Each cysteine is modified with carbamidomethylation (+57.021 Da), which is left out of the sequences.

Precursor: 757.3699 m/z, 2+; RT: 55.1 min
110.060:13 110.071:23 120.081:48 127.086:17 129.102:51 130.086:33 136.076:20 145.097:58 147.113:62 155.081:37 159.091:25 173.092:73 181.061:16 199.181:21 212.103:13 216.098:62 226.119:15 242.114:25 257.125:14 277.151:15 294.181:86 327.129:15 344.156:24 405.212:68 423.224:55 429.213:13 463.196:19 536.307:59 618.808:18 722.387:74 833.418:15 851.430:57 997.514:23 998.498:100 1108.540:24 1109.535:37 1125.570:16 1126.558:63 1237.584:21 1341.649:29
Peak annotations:
147.113,y1
294.181,y2
423.224,y3
536.307,y4
722.387,y5
851.430,y6
998.498,y7
1126.558,y8
1341.649,y10
173.092,b2
129.102,y1-18
130.086,y1-17
405.212,y3-18
833.418,y6-18
1108.540,y8-18
1109.535,y8-17
1237.584,y9-17
618.808,y9-18^2+
155.081,b2-18
242.114,b3-18
145.097,a2
216.098,internal SQ
257.125,internal QQ
344.156,internal SQQ
429.213,internal Q[+0.9840]WI
463.196,internal FQ[+0.9840]W
120.081,immonium F
159.091,immonium W
First choice: ATSQQFQ[+0.9840]WIEFK
Assignment confidence: 0.99
Modifications: deamidation on Q7 | Chemical formula: C71H100N16O21 | Precursor mass error: +0.2 ppm | Intensity explained: 86% | Backbone bonds with an ion: 9 of 11 | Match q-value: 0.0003 | Observed mass: 1512.725 Da

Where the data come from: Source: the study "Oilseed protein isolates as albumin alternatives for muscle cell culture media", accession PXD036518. Experimental condition: organism: Brassica napus; material: rapeseed protein isolate; extract: alkaline extraction, acid precipitation, soluble at pH 7.2, ultrafiltration 3 kDa. The enzyme used for digestion was trypsin. Acquisition: HCD on Orbitrap Exploris 480.